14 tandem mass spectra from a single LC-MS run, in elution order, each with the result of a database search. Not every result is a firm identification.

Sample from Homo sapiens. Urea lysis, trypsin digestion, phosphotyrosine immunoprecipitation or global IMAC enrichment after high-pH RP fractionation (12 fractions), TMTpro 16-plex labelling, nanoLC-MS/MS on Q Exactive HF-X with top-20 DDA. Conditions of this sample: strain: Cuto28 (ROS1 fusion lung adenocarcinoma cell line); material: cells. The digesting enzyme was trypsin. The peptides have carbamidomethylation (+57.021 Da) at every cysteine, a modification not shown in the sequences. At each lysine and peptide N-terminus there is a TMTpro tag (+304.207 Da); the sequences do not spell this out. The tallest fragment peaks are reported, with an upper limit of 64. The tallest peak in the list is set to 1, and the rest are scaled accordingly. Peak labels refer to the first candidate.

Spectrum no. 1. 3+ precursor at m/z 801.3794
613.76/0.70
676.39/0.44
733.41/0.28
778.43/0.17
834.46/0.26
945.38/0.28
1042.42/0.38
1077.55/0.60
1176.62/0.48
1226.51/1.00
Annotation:
945.38,y7+
1042.42,y8+ +P
1226.51,y10+ +PS
613.76,y10++
676.39,b4+
733.41,b5+ +G
834.46,b6+ +T
1077.55,b8+ +QD
1176.62,b9+ +V
Best hit: NVSAGTQDVPSPPSDY(ph)VER, probability 90%
Theoretical neutral mass: 2401.1123 Da
Precursor error: +1.7 ppm
Organism: Homo sapiens

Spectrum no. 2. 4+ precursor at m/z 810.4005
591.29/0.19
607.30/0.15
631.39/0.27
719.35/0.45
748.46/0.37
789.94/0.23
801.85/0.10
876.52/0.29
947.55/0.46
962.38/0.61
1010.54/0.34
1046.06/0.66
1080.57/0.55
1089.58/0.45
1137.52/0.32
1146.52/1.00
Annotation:
591.29,y7+
719.35,y9+ +AG
962.38,y10+ +Y(ph)
1146.52,y24++
748.46,b5+
876.52,b6+ +Q
947.55,b7+ +A
789.94,b13++
1010.54,b18++
1046.06,b19++ +A
1089.58,b20++ +S
1137.52,y24-H2O++
1080.57,b20-H2O++
Best hit: SLGSVQAPSYGARPVSSAASVY(ph)AGAGGSGSR, probability 90%
Theoretical neutral mass: 3237.5740 Da
Precursor error: -0.3 ppm
Organism: Homo sapiens

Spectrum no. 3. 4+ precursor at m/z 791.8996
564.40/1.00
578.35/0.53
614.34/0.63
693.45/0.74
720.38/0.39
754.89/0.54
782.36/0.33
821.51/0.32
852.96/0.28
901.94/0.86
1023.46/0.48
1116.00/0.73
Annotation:
564.40,y2+ +LK
693.45,y3+ +E
821.51,y4+ +Q
578.35,b3+ +ATT
614.34,b9++
720.38,b11++ +PD
901.94,b14++ +S(ph)PV
1023.46,b15++ +Y(ph)
1116.00,b17++ +AN
754.89,b12-H3PO4++
852.96,b14-H3PO4++
Best hit: ATTPPNQGRPDS(ph)PVY(ph)ANLQELK, probability 90%
Theoretical neutral mass: 3163.5601 Da
Precursor error: +2.9 ppm
Organism: Homo sapiens

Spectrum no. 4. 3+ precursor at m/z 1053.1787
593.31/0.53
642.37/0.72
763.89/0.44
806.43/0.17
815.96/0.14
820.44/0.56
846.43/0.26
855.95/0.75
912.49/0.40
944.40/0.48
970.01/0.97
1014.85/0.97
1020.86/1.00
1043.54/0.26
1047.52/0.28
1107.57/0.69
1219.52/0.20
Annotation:
593.31,y5+
944.40,y8+ +PSS(ph)
1219.52,y10+ +FQ
642.37,b7++
763.89,b8++ +Y(ph)
820.44,b9++ +L
855.95,b10++ +A
912.49,b11++ +L
970.01,b12++ +D
1043.54,b13++ +F
1107.57,b14++ +Q
846.43,y8-H3PO4+
Best hit: KSTGSVDY(ph)LALDFQPSS(ph)PSPHR, probability 85%
Theoretical neutral mass: 3156.5179 Da
Precursor error: -1.2 ppm
Organism: Homo sapiens

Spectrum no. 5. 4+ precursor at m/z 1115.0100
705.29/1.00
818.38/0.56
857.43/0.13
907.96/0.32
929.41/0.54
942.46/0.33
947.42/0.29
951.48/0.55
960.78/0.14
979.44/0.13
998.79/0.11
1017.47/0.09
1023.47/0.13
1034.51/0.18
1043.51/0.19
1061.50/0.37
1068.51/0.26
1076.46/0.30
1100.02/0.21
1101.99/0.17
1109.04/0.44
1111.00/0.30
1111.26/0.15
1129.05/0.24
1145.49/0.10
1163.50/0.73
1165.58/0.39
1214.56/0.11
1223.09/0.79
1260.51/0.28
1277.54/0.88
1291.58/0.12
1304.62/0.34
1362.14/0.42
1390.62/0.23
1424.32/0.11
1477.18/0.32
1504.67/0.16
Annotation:
705.29,y5+
818.38,y6+ +I
947.42,y7+ +E
1076.46,y8+ +E
1163.50,y9+ +S
1277.54,y10+ +N
1390.62,y11+ +L
1504.67,y12+ +N
907.96,b15++
951.48,b16++ +S
1043.51,b18++ +PS
1109.04,b19++ +M
1165.58,b20++ +L
1223.09,b21++ +D
1304.62,b22++ +Y
1362.14,b23++ +D
1477.18,b25++ +TE
929.41,y7-H2O+
1145.49,y9-H2O+
1260.51,y10-NH3+
942.46,b16-H2O++
1034.51,b18-H2O++
1100.02,b19-H2O++
Best hit: TSPLTSPTNCSHGGLSPSMLDYDTENLNSEEIY(ph)SSLR, probability 90%
Theoretical neutral mass: 4456.0048 Da
Precursor error: +1.4 ppm

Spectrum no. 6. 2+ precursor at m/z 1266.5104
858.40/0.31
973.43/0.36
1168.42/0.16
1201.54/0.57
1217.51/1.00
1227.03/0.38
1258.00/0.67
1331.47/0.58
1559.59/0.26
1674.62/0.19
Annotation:
1168.42,y10+
1331.47,y11+ +Y
1559.59,y13+ +LD
1674.62,y14+ +D
858.40,b5+
973.43,b6+ +D
1201.54,b8+ +LD
1217.51,p-H3PO4++
1258.00,p-NH3++
Best hit: SMGYDDLDYGMMSDY(ph)GTAR, probability 60%

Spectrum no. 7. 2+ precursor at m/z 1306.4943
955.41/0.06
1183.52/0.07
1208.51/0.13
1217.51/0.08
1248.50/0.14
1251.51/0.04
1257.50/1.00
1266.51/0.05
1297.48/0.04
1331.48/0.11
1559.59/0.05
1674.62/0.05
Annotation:
1331.48,y11+
1559.59,y13+ +LD
1674.62,y14+ +D
955.41,b6-H3PO4+
1183.52,b8-H3PO4+
1257.50,p-H3PO4++
1297.48,p-H2O++
Best hit: S(ph)MGYDDLDYGMMSDY(ph)GTAR, probability 30% / S(ph)MGYDDLDY(ph)GMMSDYGTAR, probability 25%

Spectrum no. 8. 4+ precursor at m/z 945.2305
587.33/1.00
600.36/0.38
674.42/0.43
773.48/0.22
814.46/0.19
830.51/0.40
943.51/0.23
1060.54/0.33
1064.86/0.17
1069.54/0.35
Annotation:
587.33,y5+
814.46,y7+ +NL
943.51,y8+ +E
674.42,b5+
773.48,b6+ +V
830.51,b7+ +G
1069.54,b18++
1060.54,b18-H2O++
Best hit: GLAAGVGLANACY(ph)AIHTLPTQEEIENLPAFPR, probability 55%

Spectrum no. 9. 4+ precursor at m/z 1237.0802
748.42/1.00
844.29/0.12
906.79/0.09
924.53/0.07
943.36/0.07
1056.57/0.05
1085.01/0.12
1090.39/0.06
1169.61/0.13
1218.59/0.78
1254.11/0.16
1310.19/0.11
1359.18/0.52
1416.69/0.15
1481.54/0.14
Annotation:
924.53,y5+
1085.01,y15++
1218.59,y18++ +PAV
1254.11,y19++ +A
1359.18,y21++ +PL
1416.69,y22++ +D
748.42,b4+
1056.57,b7+ +PPN
844.29,internal-PPNYY(ph)E
Best hit: SDLQPPNYY(ph)EVM(ox)EFDPLAPAVTTEAIY(ph)EEIDAHQHK, probability 30% / SDLQPPNY(ph)YEVM(ox)EFDPLAPAVTTEAIY(ph)EEIDAHQHK, probability 25%

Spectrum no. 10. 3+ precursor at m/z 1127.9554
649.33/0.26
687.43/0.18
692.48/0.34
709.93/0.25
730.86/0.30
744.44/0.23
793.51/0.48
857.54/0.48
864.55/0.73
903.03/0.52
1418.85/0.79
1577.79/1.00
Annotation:
793.51,y4+
864.55,y5+ +A
1418.85,y11+
709.93,y11++
903.03,y15++
687.43,b4+
857.54,b6+ +GI
1577.79,b12+
Best hit: IPTAGIY(ph)GASYVPFAAPATATIATLQK, probability 40% / IPTAGIYGASY(ph)VPFAAPATATIATLQK, probability 20%

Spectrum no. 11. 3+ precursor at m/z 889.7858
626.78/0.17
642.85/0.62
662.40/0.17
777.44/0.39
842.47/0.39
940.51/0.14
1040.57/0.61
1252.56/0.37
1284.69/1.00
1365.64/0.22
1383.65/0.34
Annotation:
842.47,y8+
1040.57,y10+ +PT
1284.69,y12+ +PF
642.85,y12++
777.44,b4+
940.51,b5+ +Y
1383.65,b8+ +Y(ph)SI
1252.56,b7-H2O+
1365.64,b8-H2O+
Best hit: FPLDYY(ph)SIPFPTPTTPLTGR, probability 85% / FPLDY(ph)YSIPFPTPTTPLTGR, probability 5%
Theoretical neutral mass: 2666.3358 Da
Precursor error: -0.1 ppm
Organism: Homo sapiens

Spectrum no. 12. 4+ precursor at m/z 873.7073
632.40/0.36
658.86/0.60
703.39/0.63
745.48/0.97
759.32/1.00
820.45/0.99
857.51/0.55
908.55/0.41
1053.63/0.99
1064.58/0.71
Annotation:
857.51,y5+
1053.63,y7+ +PV
632.40,b3+ +VDL
745.48,b4+ +I
908.55,b5+ +Y
Best hit: VDLIYQNTTAMTIY(ph)ENLAPVTTFGK, probability 55%

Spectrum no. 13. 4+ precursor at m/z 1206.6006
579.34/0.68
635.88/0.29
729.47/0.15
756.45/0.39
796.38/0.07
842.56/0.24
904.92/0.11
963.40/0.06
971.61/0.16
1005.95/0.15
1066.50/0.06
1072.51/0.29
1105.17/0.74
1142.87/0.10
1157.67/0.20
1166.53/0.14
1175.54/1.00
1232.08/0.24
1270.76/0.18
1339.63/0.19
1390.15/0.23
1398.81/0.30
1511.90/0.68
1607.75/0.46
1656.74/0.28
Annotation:
904.92,y11++
1005.95,y13++ +SD
1175.54,y16++ +PLE
1232.08,y17++ +L
1339.63,y19++ +SQ
1390.15,y20++ +T
1656.74,y25++
971.61,b6+
1157.67,b8+ +EG
1270.76,b9+ +L
1398.81,b10+ +Q
1511.90,b11+ +L
1166.53,y16-H2O++
1607.75,y25-H3PO4++
Best hit: IIPTLEEGLQLPS(ph)PTATSQLPLESDAVECLNYQHY(ph)K, probability 50% / IIPTLEEGLQLPS(ph)PTATSQLPLESDAVECLNY(ph)QHYK, probability 15% / IIPTLEEGLQLPSPT(ph)ATSQLPLESDAVECLNYQHY(ph)K, probability 10%

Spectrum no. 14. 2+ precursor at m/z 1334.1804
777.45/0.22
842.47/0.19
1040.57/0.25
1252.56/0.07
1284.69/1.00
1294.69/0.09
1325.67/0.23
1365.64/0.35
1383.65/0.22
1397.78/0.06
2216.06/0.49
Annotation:
842.47,y8+
1040.57,y10+ +PT
1284.69,y12+ +PF
1397.78,y13+ +I
2216.06,y19+
777.45,b4+
1383.65,b8+
1252.56,b7-H2O+
1365.64,b8-H2O+
1325.67,p-NH3++
Best hit: FPLDY(ph)YSIPFPTPTTPLTGR, probability 65% / FPLDYY(ph)SIPFPTPTTPLTGR, probability 25%
Organism: Homo sapiens